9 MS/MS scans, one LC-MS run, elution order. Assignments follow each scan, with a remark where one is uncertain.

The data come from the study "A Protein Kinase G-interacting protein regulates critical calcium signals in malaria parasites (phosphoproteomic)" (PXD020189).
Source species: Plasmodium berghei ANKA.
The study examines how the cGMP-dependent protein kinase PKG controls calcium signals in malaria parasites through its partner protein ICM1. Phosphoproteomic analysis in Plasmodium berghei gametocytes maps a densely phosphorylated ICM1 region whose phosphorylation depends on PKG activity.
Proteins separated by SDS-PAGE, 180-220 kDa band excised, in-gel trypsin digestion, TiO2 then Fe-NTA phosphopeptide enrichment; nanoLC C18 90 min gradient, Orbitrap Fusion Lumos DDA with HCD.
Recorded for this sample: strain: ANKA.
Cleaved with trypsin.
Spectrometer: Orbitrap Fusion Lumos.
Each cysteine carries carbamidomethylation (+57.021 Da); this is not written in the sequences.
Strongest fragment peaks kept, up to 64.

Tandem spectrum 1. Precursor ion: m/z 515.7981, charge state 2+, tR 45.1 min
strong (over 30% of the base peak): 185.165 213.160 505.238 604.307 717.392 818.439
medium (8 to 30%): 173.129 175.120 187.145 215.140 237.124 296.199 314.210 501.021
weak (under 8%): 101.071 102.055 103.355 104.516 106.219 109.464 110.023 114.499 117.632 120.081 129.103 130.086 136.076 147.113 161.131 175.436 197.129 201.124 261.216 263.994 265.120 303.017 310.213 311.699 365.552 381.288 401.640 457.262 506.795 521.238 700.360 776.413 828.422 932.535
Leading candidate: VLTLVSNER [99%]
Explained peaks: 102.055 -> immonium E, 175.120 -> y1, 185.165 -> a2, 187.145 -> int LT-28, 197.129 -> int LT-18, 213.160 -> b2, 215.140 -> int LT, 296.199 -> b3-18, 314.210 -> b3, 457.262 -> y8-18^2, 505.238 -> y4, 506.795 -> p-18^2, 604.307 -> y5, 700.360 -> y6-17, 717.392 -> y6, 818.439 -> y7

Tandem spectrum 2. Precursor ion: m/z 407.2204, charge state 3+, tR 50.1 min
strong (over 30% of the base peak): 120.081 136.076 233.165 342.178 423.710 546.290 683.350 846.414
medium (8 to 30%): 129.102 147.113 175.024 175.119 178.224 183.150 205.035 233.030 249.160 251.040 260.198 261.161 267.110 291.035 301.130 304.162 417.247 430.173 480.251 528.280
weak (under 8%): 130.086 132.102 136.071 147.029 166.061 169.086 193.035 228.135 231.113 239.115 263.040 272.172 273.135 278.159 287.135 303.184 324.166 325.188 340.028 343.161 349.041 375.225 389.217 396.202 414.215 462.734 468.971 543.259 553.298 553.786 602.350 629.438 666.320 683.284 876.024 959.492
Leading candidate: LFLYHEIER [99%]
Explained peaks: 120.081 -> immonium F, 136.076 -> immonium Y, 175.119 -> y1, 233.165 -> a2, 239.115 -> int HE-28, 261.161 -> b2, 267.110 -> int HE, 273.135 -> int YH-28, 287.135 -> y2-17, 301.130 -> int YH, 304.162 -> y2, 342.178 -> y5^2, 414.215 -> int LYH, 417.247 -> y3, 423.710 -> y6^2, 430.173 -> int YHE, 480.251 -> y7^2, 528.280 -> y4-18, 543.259 -> int LYHE, 546.290 -> y4, 553.786 -> y8^2, 666.320 -> y5-17, 683.350 -> y5, 846.414 -> y6, 959.492 -> y7

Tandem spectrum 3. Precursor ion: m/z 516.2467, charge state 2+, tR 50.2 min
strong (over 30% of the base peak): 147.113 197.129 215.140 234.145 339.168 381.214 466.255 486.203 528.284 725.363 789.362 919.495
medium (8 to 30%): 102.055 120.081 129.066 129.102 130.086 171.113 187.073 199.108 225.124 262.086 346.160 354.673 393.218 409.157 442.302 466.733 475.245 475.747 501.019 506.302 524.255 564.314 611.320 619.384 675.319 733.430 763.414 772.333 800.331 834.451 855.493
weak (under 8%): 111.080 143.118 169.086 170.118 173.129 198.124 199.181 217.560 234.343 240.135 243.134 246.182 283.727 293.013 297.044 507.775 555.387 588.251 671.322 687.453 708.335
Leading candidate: EINM(ox)FFSK [99%]
Explained peaks: 102.055 -> a1, 120.081 -> immonium F, 129.102 -> y1-18, 130.086 -> y1-17, 147.113 -> y1, 215.140 -> a2, 225.124 -> b2-18, 234.145 -> y2, 243.134 -> b2, 262.086 -> int NM(ox), 339.168 -> b3-18, 381.214 -> y3, 409.157 -> int NM(ox)F, 486.203 -> b4-18, 528.284 -> y4, 611.320 -> y5-64, 675.319 -> y5, 725.363 -> y6-64, 772.333 -> y6-17, 789.362 -> y6
Probable co-eluting peptide: LGENIIM(ox)VK/2 at m/z 516.79, with 171.113 -> b2, 246.182 -> y2, 393.218 -> y3, 506.302 -> y4, 619.384 -> y5, 733.430 -> y6, 919.495 -> y8

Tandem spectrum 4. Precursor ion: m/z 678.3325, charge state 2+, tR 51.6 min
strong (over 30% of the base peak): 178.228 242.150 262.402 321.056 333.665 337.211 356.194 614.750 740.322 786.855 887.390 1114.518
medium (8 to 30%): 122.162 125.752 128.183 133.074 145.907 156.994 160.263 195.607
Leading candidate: LQNLFSDNNYK [90%]
Explained peaks: 242.150 -> b2, 356.194 -> b3, 740.322 -> y6, 887.390 -> y7, 1114.518 -> y9

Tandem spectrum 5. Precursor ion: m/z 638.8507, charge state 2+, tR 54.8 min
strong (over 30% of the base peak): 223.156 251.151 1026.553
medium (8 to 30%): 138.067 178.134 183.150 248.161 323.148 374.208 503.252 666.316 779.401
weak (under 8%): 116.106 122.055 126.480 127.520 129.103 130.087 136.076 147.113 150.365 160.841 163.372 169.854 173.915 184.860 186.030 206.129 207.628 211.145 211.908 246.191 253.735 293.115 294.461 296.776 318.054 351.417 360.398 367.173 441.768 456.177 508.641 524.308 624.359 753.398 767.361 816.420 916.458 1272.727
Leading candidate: HLPIYEYITK [99%]
Explained peaks: 129.103 -> y1-18, 130.087 -> y1-17, 136.076 -> immonium Y, 147.113 -> y1, 183.150 -> int LP-28, 211.145 -> int LP, 223.156 -> a2, 248.161 -> y2, 251.151 -> b2, 293.115 -> int YE, 374.208 -> int PIY, 456.177 -> int YEY, 503.252 -> int PIYE, 524.308 -> y4, 624.359 -> b5, 666.316 -> int PIYEY, 753.398 -> b6, 779.401 -> int PIYEYI, 816.420 -> y6, 916.458 -> b7, 1026.553 -> y8

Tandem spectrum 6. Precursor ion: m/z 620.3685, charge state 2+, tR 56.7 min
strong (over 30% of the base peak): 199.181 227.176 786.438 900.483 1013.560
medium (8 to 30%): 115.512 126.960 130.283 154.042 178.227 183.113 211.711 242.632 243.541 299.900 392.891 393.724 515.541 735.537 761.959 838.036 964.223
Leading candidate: IIINPSIDNIK [90%]
Explained peaks: 199.181 -> a2, 227.176 -> b2, 393.724 -> y7^2, 786.438 -> y7, 900.483 -> y8, 1013.560 -> y9

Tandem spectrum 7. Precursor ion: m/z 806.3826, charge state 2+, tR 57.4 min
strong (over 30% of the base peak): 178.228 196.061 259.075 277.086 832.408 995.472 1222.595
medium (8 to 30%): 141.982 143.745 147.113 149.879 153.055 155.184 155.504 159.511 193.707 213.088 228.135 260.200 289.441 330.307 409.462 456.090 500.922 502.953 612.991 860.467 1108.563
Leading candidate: EM(ox)INIYNDDDIIK [99%]
Explained peaks: 147.113 -> y1, 213.088 -> b2-64, 228.135 -> int IN, 259.075 -> b2-18, 260.200 -> y2, 277.086 -> b2, 832.408 -> y7, 995.472 -> y8, 1108.563 -> y9, 1222.595 -> y10

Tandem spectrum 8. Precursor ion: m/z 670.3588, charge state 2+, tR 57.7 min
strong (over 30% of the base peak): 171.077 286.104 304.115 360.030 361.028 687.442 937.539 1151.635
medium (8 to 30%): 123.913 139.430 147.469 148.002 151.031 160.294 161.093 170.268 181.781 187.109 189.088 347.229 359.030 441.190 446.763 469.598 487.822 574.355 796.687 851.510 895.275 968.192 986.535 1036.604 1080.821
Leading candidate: STDVSYLNLTVK [99%]
Explained peaks: 161.093 -> a2, 171.077 -> b2-18, 187.109 -> int VS, 189.088 -> b2, 286.104 -> b3-18, 304.115 -> b3, 347.229 -> y3, 574.355 -> y5, 687.442 -> y6, 937.539 -> y8, 1036.604 -> y9, 1151.635 -> y10

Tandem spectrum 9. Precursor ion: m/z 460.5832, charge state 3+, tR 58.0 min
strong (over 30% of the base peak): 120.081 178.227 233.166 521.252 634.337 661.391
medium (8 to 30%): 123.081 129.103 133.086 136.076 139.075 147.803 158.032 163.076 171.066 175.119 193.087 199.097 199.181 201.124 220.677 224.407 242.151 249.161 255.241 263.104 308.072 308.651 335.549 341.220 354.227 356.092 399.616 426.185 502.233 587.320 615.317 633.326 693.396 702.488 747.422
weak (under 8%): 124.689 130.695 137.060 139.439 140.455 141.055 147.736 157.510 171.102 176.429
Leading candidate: EKDFILLSCVR [80%]; EKDFIILSCVR [10%]
Leucine and isoleucine cannot be told apart here.
Explained peaks for the first candidate: 120.081 -> immonium F, 175.119 -> y1, 308.651 -> b5-17^2, 502.233 -> b4-18, 521.252 -> y4, 615.317 -> b5-18, 633.326 -> b5, 634.337 -> y5, 747.422 -> y6